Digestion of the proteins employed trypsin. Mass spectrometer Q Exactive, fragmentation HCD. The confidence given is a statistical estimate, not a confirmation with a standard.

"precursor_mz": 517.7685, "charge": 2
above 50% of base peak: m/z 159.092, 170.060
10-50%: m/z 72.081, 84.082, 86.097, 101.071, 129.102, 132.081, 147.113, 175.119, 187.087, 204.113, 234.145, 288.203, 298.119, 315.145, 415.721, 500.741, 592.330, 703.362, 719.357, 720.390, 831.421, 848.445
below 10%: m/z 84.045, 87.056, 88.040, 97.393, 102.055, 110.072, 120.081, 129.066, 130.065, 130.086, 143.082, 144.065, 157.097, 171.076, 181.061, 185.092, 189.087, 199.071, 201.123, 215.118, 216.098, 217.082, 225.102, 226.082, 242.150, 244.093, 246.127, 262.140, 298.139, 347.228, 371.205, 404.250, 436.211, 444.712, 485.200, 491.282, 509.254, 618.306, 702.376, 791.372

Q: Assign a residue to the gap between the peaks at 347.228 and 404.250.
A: The spacing comes out at 57.022. That corresponds to glycine (G), residue mass 57.021.

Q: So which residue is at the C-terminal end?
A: It is lysine (K).

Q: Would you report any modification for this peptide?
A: No modifications to list.

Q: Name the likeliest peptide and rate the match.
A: WQQTSGLSK (99%)

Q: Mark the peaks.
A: 84.045 (immonium Q-17) | 84.082 (immonium K-17) | 86.097 (immonium L/I) | 101.071 (immonium Q) | 129.102 (y1-18) | 130.086 (y1-17) | 147.113 (y1) | 159.092 (immonium W) | 171.076 (int TS-18) | 189.087 (int TS) | 201.123 (int LS) | 234.145 (y2) | 298.119 (b2-17) | 315.145 (b2) | 347.228 (y3) | 404.250 (y4) | 415.721 (y8-18^2) | 491.282 (y5) | 509.254 (p-17^2) | 592.330 (y6) | 702.376 (y7-18) | 703.362 (y7-17) | 720.390 (y7) | 831.421 (y8-17) | 848.445 (y8)

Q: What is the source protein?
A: Uncharacterized protein (PLOB_00040615, A0ABN8PA30), residues 116 to 124.

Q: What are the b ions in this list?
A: b2.